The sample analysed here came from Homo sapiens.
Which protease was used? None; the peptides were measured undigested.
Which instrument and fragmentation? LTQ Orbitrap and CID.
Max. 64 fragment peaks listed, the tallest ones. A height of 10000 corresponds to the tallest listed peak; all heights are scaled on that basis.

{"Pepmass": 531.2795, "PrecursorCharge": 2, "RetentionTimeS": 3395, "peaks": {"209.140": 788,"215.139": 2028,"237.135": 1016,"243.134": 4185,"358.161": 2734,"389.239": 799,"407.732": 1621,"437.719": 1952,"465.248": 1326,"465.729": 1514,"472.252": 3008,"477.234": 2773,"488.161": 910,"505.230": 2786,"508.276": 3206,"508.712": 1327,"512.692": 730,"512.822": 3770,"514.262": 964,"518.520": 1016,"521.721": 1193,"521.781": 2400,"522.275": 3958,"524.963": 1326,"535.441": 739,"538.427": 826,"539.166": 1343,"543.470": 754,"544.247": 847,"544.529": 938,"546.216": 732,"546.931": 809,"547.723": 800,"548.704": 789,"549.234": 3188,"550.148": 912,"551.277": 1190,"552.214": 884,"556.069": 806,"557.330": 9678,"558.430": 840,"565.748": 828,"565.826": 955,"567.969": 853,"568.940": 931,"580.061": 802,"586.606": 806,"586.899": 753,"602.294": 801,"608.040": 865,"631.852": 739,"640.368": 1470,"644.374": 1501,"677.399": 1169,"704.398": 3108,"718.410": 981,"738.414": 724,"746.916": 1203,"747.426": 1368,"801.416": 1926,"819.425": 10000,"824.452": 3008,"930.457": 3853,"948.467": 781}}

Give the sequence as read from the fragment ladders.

For the precursor at m/z 531.2795 in charge state 2+, the neutral mass is 1060.544 Da.

The y ladder begins at 19.018 (water plus a proton) and is read from the C-terminus:
y ion 389.239: +370.221 = a gap of unknown composition
y ion 557.330: +168.091 = a gap that fits A + P (order open)
y ion 704.398: +147.068 = F
y ion 819.425: +115.027 = D
y ion 948.467: +129.042 = E
From the final y ion to the whole peptide (MH+): 113.08 = L/I

b series (read from the N-terminus; start 1.007, a proton):
b2 243.134: +242.127 = a gap that fits E + L/I, or K + N (order open)
b3 358.161: +115.027 = D
b4 505.230: +147.069 = F
b ion 801.416: +296.186 = a gap of unknown composition
b ion 930.457: +129.041 = E
Gap from the last b ion to MH+ - H2O: 113.08 = L/I

Given the precursor mass, the b ion at 801.416 and the y ion at 389.239 break bonds that are 128.10 apart: K

That gives LEDF<168.091>KEL; these steps do not settle the rest. Read L as L or I.

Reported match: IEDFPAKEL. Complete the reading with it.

- PA: calculated 168.090, observed 168.091
The peptide's calculated mass is 1060.544 Da.

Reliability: 99%
Fragment matches: 215.139 -> a2+, 243.134 -> b2+, 358.161 -> b3+, 389.239 -> y3+, 465.729 -> b8++, 477.234 -> a4+, 505.230 -> b4+, 522.275 -> prec-H2O++, 557.330 -> y5+, 704.398 -> y6+, 801.416 -> b7+, 819.425 -> y7+, 930.457 -> b8+, 948.467 -> y8+